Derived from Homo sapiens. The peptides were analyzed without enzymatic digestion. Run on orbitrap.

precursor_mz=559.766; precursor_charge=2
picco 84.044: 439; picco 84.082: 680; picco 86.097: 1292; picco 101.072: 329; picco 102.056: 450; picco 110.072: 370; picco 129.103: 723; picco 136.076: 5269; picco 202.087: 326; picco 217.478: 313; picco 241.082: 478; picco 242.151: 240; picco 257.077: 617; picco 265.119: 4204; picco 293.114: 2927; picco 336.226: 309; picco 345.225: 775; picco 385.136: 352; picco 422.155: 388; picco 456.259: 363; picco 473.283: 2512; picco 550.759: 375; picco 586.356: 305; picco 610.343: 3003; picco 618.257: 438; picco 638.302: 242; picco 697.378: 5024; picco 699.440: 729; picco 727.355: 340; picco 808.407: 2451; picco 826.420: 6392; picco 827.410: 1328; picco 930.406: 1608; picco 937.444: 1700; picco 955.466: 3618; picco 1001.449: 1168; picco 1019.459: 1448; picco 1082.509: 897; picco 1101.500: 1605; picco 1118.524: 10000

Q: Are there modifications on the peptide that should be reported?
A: No reportable modification.

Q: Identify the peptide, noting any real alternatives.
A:
1. YEESHQRAV: 0.99

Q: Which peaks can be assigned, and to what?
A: imm. E-H2O at 84.044, imm. Q at 101.072, imm. E at 102.056, imm. H at 110.072, imm. Y at 136.076, a2 at 265.119, b2 at 293.114, y3 at 345.225, b3 at 422.155, y4-NH3 at 456.259, y4 at 473.283, prec-H2O^2+ at 550.759, y5 at 610.343, y6 at 697.378, y7-H2O at 808.407, y7 at 826.420, b7 at 930.406, y8-H2O at 937.444, y8 at 955.466, b8 at 1001.449, prec at 1118.524

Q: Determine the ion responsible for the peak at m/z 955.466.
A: That's y8 at m/z 955.466, in other words the last 8 residues (EESHQRAV), charge 1+.